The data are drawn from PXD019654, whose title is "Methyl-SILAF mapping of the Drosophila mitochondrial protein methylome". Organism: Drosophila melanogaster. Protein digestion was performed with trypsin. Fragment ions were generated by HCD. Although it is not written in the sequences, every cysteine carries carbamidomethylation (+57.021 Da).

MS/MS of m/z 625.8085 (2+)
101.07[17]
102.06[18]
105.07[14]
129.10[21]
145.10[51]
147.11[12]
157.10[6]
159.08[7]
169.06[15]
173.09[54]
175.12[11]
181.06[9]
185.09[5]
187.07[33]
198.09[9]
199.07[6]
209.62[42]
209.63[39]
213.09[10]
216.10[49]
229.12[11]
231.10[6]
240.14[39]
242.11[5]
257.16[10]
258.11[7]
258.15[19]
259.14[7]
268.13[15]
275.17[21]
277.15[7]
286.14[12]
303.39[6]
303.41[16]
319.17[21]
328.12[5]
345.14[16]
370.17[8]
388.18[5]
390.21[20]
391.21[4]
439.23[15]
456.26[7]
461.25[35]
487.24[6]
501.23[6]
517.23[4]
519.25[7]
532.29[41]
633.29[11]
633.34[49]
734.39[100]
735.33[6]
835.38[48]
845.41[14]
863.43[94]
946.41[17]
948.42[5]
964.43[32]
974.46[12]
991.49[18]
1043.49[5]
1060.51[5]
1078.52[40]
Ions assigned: y1+ +R 175.12, y3+ +GS 319.17, y4+ +A 390.21, y5+ +A 461.25, y6+ +A 532.29, y7+ +T 633.34, y8+ +T 734.39, y9+ +E 863.43, y10+ +Q 991.49, y11+ +S 1078.52, b2+ +TA 173.09, b4+ +SQ 388.18, b5+ +E 517.23, y9-H2O+ 845.41, y10-NH3+ 974.46, y10-H2O++ 487.24, y11-H2O+ 1060.51, b3-H2O+ 242.11, b4-H2O+ 370.17, a2+ 145.10, int. AS 159.08, int. SQ-H2O 198.09, int. ET-H2O 213.09, int. SQ 216.10, int. ET 231.10, int. QE 258.11, int. SQE 345.14, imm(Q) 101.07, imm(E) 102.06
Assignment: TASQETTAAAGSR [probable]
Calculated monoisotopic mass: 1249.5899 Da
Cleavages seen: 10 of 12
Protein's organism: Drosophila melanogaster
Measured neutral mass: 1249.602 Da